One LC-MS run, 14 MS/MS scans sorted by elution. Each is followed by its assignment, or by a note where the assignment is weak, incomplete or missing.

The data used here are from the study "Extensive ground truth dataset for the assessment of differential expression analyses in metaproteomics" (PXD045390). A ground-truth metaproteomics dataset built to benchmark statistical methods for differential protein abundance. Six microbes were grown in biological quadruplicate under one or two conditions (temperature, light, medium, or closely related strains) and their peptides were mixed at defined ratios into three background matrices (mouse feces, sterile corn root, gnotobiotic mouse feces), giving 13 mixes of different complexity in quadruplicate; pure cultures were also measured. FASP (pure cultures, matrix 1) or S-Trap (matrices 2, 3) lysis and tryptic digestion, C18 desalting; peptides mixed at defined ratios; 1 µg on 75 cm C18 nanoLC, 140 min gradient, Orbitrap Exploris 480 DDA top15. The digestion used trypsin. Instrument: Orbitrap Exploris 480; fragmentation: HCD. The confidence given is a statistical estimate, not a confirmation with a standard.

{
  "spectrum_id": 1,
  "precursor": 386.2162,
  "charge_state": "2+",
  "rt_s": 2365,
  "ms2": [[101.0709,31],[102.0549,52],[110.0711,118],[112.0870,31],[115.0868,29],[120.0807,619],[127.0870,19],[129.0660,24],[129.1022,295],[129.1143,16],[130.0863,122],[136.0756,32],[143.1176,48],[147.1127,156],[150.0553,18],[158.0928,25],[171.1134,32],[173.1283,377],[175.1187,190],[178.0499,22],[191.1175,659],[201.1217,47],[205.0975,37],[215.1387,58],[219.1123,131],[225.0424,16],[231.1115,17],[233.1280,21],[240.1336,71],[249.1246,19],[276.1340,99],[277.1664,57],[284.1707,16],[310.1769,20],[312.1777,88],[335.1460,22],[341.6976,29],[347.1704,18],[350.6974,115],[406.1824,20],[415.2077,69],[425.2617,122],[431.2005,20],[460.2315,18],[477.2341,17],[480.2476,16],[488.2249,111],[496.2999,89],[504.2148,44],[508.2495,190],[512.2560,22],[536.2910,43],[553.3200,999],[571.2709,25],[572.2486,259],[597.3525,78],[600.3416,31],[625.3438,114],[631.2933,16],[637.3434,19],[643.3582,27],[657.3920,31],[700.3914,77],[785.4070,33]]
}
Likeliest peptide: AFGALHR (probable)
Precursor mass error: -1.2 ppm
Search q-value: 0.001
Marked peaks: y5 = 553.3200; a2 = 191.1175; immonium F = 120.0807; y1 = 175.1187; b2 = 219.1123; y3 = 425.2617; immonium H = 110.0711; y6^2 = 350.6974; b3 = 276.1340; y4 = 496.2999; y2 = 312.1777; y6 = 700.3914; y5^2 = 277.1664; y5-17 = 536.2910; internal-FG = 205.0975; internal-GA-28 = 101.0709; immonium R-17 = 112.0870; y1-17 = 158.0928; internal-GA = 129.0660; b4 = 347.1704; immonium R = 129.1143

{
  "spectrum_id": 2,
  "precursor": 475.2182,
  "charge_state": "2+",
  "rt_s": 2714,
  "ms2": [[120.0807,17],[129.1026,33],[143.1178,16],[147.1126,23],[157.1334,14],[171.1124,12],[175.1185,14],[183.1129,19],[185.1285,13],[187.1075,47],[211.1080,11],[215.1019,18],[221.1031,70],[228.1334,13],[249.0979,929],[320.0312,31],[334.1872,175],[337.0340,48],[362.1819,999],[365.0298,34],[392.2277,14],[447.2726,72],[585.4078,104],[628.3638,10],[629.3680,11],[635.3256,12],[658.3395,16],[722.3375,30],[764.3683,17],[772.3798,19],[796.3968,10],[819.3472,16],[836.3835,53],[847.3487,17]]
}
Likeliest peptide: no reliable match

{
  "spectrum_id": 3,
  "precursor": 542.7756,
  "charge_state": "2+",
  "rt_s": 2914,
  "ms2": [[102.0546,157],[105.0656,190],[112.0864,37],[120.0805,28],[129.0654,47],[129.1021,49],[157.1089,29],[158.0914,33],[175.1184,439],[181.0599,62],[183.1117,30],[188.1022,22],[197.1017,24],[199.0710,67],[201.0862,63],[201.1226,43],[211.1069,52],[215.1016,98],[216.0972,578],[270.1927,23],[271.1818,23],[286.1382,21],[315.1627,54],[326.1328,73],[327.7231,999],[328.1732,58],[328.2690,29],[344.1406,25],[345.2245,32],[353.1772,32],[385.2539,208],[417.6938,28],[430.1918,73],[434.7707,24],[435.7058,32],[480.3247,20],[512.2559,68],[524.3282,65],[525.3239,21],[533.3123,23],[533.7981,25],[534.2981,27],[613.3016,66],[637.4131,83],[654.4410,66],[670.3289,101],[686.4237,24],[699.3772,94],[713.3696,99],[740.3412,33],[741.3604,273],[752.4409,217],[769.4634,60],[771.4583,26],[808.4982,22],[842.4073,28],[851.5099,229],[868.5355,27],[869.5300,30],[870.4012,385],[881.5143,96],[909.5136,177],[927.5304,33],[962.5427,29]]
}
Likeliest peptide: none found

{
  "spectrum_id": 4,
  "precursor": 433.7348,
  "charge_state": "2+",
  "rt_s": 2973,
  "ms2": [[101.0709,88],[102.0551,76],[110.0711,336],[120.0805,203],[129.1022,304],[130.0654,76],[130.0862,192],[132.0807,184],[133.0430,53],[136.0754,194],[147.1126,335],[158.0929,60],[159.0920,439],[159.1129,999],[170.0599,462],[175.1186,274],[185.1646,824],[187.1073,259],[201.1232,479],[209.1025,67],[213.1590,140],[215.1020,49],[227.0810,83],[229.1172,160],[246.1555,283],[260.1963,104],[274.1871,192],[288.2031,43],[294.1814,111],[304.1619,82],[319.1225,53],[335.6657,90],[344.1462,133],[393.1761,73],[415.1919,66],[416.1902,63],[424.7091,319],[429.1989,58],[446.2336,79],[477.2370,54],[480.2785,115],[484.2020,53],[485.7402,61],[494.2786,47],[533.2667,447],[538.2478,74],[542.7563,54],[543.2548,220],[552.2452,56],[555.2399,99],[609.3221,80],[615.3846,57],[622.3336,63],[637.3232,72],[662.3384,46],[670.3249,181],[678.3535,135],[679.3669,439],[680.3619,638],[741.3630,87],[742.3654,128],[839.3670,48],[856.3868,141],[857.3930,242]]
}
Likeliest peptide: SVAEGYLK (favoured)
Marked peaks: a2 = 159.1129; y6 = 680.3619; y1 = 147.1126; y1-18 = 129.1022; b2 = 187.1073; immonium Y = 136.0754; y1-17 = 130.0862; y4 = 480.2785; y2 = 260.1963; y5 = 609.3221; immonium E = 102.0551
Likely interfering peptide: LVDIDAHSAEAR, charge 3, m/z 432.89; its peaks: y1 = 175.1186; b2 = 213.1590; y2 = 246.1555; y4 = 446.2336; y5 = 533.2667; y6 = 670.3249; y7 = 741.3630; y8 = 856.3868

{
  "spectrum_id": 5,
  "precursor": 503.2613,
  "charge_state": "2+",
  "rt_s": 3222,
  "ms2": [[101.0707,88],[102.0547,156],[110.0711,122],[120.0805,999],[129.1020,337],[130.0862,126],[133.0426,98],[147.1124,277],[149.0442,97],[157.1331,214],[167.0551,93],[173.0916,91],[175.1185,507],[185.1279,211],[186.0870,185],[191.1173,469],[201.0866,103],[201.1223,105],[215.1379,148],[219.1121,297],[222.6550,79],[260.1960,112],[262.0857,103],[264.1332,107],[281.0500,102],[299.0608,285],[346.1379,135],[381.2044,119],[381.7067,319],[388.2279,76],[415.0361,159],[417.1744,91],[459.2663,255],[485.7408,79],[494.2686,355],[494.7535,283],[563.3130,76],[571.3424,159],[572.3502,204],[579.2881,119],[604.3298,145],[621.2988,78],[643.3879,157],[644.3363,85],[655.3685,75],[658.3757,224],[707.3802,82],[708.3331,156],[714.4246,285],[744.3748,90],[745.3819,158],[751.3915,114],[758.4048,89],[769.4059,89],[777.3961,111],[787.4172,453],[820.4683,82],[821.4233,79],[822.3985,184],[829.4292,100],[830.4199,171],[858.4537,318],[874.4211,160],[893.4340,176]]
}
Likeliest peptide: FAESPEVVK (favoured)
Marked peaks: immonium F = 120.0805; a2 = 191.1173; y7 = 787.4172; y1-18 = 129.1020; y8 = 858.4537; b2 = 219.1121; precursor-17^2 = 494.7535; y1 = 147.1124; y6 = 658.3757; y5 = 571.3424; immonium E = 102.0547; y1-17 = 130.0862; b4-18 = 417.1744; y7-18 = 769.4059

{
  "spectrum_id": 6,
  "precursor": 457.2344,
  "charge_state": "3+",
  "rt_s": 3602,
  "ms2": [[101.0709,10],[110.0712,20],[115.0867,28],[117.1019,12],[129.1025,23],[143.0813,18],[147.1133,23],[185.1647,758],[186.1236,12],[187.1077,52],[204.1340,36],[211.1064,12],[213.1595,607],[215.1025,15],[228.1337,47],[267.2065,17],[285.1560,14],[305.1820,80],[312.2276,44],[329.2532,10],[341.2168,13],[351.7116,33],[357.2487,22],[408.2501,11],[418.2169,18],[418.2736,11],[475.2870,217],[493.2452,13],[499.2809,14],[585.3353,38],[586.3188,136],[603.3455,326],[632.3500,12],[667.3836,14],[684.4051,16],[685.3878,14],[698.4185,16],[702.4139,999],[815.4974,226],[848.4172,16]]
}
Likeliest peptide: AAEIHDTTIGWR (favoured)
Marked peaks: a2 = 115.0867; immonium H = 110.0712; y3 = 418.2169; b2 = 143.0813; y7 = 848.4172; y8^2 = 493.2452; y5 = 632.3500
Likely interfering peptide: VLVQGLTGK, charge 2, m/z 457.79; its peaks: y1 = 147.1133; y2 = 204.1340; b2 = 213.1595; y3 = 305.1820; b3 = 312.2276; y5 = 475.2870; y6 = 603.3455; y7 = 702.4139; y8 = 815.4974

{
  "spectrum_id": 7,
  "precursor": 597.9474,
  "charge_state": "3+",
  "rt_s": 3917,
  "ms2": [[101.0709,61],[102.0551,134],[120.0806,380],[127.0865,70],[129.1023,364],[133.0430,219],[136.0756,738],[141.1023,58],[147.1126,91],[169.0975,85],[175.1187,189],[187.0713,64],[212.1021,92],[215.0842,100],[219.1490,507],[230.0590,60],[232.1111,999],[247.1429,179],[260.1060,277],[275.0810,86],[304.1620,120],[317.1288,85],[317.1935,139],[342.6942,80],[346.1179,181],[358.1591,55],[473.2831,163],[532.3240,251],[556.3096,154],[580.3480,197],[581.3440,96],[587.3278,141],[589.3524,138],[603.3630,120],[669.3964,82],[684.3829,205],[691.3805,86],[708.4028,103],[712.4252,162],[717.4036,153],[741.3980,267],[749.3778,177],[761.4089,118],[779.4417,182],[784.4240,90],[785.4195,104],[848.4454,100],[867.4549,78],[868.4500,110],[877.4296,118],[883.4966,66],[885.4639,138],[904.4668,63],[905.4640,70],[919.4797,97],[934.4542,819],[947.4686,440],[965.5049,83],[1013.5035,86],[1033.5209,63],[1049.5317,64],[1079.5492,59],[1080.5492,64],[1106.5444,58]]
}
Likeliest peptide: unassigned
Part of the spectrum fits: KGDVGVIDTYGPNGVAAR, charge 3, m/z 596.98; its peaks: y1 = 175.1187; y3 = 317.1935; y5 = 473.2831; b6 = 556.3096; y6 = 587.3278; b7 = 669.3964; y7 = 684.3829; y8 = 741.3980; b8 = 784.4240; b9 = 885.4639; y9 = 904.4668

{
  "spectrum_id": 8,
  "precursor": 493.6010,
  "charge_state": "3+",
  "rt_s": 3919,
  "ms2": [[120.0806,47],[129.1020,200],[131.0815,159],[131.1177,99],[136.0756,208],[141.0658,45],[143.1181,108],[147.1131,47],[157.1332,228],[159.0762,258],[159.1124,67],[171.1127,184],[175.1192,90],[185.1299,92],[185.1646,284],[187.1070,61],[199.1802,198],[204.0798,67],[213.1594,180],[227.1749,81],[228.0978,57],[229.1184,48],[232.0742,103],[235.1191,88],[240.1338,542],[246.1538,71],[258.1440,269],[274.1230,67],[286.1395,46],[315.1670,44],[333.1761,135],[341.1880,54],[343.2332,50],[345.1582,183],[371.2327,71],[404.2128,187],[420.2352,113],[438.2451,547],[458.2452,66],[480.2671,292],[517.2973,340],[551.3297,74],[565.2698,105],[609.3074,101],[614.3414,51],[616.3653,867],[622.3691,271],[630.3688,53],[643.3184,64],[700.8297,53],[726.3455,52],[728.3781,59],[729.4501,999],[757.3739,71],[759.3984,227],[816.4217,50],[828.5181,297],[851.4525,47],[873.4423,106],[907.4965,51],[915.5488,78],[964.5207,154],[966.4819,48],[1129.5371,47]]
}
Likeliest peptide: KSTTPGDFVGTIAGK (outside chance); or SATIFGERDLIEK (outside chance)
The evidence is split between these peptides.
Marked peaks, assuming the first: b5^2 = 258.1440; y1-18 = 129.1020; y10 = 964.5207; y4-17 = 371.2327; y2-17 = 187.1070; y9 = 907.4965; y1 = 147.1131; immonium F = 120.0806
Likely interfering peptide: IC(cam)AILDGVYDNKEPHAR, charge 4, m/z 493.50; its peaks: y1 = 175.1192; y2 = 246.1538; b2 = 274.1230; b3 = 345.1582; b4 = 458.2452; y4 = 480.2671; y5 = 609.3074; y7 = 851.4525; y8 = 966.4819; y9 = 1129.5371

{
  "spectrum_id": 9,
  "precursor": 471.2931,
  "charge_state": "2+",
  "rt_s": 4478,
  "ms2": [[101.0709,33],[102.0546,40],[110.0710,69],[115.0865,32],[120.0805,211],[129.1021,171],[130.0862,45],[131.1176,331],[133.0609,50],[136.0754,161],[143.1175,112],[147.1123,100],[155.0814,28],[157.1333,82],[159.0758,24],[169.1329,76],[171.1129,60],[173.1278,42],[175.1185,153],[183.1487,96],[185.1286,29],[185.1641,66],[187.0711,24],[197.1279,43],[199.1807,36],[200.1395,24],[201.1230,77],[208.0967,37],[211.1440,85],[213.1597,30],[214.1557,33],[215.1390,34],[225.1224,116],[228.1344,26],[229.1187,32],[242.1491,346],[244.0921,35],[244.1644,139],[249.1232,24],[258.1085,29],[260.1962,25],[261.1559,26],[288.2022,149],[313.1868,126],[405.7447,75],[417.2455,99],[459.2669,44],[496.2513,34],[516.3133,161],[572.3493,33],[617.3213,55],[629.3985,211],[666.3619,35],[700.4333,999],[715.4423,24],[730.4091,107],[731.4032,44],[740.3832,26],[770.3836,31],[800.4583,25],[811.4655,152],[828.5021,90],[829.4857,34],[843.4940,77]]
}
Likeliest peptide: LQALVEIR (secure)
Precursor mass error: +1.1 ppm
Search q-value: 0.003
Marked peaks: y6 = 700.4333; b2 = 242.1491; y5 = 629.3985; y4 = 516.3133; y1 = 175.1185; y7-17 = 811.4655; y2 = 288.2022; b3 = 313.1868; b2-17 = 225.1224; y3 = 417.2455; internal-AL-28 = 157.1333; internal-VE-28 = 201.1230; y7-18^2 = 405.7447; internal-LV-28 = 185.1641; immonium E = 102.0546; immonium Q = 101.0709; a2 = 214.1557; internal-VE = 229.1187; internal-LV = 213.1597; internal-AL = 185.1286

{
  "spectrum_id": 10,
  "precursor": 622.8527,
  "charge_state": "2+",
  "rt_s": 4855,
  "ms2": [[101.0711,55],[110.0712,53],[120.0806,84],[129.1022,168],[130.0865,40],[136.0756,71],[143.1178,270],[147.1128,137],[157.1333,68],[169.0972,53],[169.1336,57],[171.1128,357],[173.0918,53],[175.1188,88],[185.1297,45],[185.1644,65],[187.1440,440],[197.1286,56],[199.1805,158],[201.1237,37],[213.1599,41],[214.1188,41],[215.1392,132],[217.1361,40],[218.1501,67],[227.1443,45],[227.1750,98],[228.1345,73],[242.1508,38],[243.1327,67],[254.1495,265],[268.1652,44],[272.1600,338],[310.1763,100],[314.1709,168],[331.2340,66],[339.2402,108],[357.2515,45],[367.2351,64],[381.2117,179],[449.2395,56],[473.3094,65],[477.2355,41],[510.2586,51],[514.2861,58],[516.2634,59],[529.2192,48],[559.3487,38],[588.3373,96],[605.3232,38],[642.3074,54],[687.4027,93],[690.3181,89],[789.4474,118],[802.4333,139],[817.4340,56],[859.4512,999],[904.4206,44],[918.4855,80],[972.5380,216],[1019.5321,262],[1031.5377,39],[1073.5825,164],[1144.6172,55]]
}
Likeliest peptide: no confident match

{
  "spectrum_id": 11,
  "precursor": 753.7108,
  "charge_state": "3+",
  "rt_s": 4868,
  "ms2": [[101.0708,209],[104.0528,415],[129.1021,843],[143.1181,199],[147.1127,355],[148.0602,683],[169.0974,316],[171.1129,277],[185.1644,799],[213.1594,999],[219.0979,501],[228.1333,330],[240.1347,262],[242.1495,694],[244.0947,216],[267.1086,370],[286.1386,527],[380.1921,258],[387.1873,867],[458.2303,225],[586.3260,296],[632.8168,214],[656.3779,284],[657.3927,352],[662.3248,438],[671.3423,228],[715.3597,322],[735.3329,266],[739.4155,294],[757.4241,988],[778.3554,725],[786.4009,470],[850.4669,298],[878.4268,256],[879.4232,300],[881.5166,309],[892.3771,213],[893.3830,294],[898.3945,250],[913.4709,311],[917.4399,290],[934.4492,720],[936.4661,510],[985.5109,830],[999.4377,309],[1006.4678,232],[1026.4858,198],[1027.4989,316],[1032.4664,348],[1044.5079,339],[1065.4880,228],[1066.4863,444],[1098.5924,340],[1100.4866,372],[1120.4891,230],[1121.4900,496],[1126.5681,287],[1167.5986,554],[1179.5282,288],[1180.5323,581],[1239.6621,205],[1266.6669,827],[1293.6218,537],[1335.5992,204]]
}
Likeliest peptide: no peptide assigned
Part of the spectrum fits: LKDAQNTAAMLTTYNEVDMK, charge 3, m/z 753.03; its peaks: y1 = 147.1127; y6 = 735.3329; y7 = 898.3945; b9 = 913.4709; b10 = 1044.5079; y9 = 1100.4866

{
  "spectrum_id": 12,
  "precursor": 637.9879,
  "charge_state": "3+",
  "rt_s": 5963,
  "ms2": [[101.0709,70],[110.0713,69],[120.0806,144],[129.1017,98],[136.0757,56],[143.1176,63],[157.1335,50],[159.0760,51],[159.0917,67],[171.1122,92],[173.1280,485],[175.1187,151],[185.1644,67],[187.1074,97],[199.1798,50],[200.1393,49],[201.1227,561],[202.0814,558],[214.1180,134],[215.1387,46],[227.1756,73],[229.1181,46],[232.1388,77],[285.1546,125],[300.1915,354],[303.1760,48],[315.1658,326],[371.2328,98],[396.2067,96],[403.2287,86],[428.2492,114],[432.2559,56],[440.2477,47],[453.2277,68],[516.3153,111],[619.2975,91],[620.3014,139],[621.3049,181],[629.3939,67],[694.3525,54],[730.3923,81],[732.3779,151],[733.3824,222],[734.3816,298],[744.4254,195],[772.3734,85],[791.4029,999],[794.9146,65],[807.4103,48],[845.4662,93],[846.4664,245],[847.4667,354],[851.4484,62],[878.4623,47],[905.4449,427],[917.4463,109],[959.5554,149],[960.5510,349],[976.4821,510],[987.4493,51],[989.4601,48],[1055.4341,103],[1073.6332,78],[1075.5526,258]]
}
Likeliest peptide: ASGGTHGSGLDDIDLLLDR (probable)
Precursor mass error: +4.4 ppm
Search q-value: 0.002
Marked peaks: y6 = 744.4254; y1 = 175.1187; y4 = 516.3153; b12 = 1055.4341; y3 = 403.2287; immonium H = 110.0713; y5 = 629.3939; b2 = 159.0760

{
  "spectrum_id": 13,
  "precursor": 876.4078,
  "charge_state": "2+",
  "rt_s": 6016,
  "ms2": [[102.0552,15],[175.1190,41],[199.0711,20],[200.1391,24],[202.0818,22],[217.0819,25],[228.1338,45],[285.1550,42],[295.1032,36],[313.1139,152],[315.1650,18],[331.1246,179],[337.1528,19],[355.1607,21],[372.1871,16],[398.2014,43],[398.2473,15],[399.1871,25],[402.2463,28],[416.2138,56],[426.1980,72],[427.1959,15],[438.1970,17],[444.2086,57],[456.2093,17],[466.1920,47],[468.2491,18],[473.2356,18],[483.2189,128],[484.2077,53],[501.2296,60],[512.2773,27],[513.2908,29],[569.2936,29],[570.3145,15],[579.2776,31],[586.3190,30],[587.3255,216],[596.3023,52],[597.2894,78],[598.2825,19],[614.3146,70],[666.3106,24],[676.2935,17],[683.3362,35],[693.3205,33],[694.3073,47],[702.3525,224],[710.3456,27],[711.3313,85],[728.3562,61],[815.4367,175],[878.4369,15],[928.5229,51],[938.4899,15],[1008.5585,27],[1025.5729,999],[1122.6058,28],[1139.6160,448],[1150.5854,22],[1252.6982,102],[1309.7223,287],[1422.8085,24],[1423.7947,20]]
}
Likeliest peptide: unassigned
Part of the spectrum fits: ESNLGLNPIIDGQNLR, charge 2, m/z 876.96; its peaks: y1 = 175.1190; b2 = 217.0819; b3 = 331.1246; y3 = 402.2463; b4 = 444.2086; b5 = 501.2296; y5 = 587.3255; b6 = 614.3146; y6 = 702.3525; b7 = 728.3562; y7 = 815.4367; y8 = 928.5229; b9 = 938.4899; y9 = 1025.5729; y10 = 1139.6160; y11 = 1252.6982; y12 = 1309.7223; y13 = 1422.8085

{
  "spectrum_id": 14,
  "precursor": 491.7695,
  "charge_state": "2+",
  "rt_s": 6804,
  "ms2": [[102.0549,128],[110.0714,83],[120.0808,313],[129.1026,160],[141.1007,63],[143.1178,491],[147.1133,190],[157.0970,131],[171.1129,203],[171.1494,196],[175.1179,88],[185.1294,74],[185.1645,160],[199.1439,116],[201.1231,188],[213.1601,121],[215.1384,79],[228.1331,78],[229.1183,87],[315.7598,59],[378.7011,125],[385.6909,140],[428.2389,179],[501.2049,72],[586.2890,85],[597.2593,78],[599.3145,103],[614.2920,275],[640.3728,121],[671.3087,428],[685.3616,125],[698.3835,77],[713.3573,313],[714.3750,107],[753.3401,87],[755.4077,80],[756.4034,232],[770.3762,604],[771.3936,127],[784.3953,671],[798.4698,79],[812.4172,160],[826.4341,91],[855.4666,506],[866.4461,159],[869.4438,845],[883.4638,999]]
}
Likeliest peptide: not identified